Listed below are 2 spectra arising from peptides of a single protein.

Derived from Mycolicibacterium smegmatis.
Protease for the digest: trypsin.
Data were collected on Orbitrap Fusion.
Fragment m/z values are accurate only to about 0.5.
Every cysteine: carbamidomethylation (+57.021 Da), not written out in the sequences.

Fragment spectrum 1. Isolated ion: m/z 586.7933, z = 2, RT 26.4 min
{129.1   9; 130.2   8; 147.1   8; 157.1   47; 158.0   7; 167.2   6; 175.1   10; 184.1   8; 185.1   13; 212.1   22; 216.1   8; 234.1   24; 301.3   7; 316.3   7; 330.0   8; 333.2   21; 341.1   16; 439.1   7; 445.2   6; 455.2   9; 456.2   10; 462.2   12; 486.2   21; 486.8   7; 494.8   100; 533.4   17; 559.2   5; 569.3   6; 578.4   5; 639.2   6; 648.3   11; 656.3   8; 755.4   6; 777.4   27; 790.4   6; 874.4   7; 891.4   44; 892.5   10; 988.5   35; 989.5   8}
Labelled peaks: 129.1 = y1-H2O; 147.1 = y1; 157.1 = a2; 167.2 = b2-H2O; 185.1 = b2; 216.1 = y2-H2O; 234.1 = y2; 333.2 = y3; 445.2 = y4-NH3; 462.2 = y4; 494.8 = y9++; 533.4 = y5; 648.3 = y6; 777.4 = y7; 874.4 = y8-NH3; 891.4 = y8; 892.5 = y8 iso1; 988.5 = y9; 989.5 = y9 iso1
Peptide call: ALPNEDAEVSK
Chance of being right: 99%

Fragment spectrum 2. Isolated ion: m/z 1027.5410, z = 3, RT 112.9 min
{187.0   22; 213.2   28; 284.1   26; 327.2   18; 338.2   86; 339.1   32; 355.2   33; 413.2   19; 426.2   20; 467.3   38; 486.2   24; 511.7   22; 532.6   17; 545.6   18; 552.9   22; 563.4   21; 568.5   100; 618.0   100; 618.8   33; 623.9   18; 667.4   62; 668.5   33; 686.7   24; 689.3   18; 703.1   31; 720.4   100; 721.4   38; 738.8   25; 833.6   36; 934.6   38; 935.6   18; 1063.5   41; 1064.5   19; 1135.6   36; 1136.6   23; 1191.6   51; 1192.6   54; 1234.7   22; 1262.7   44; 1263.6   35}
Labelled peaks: 327.2 = a3; 338.2 = y2; 355.2 = b3; 426.2 = b4; 467.3 = b9++; 532.6 = y9++ or b10++; 563.4 = b5; 568.5 = b11++; 618.0 = b12++; 667.4 = b13++; 703.1 = b14++; 720.4 = y6; 721.4 = y6 iso1; 738.8 = b15++ or y14++; 833.6 = y7; 934.6 = y8; 935.6 = y8 iso1; 1063.5 = y9; 1135.6 = b11; 1136.6 = b11 iso1; 1191.6 = y11; 1234.7 = b12; 1262.7 = y12; 1263.6 = y12 iso1
Peptide call: LQLAHVAEAMAVVAAETIAGAETLPLGDYR
Chance of being right: 99%

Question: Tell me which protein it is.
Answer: Dihydrolipoyl dehydrogenase (lpd, I7FX95).

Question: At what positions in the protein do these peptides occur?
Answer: ALPNEDAEVSK (206-216), LQLAHVAEAMAVVAAETIAGAETLPLGDYR (314-343).

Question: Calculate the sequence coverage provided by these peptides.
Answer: Covered: 41 of 464 residues = 9%.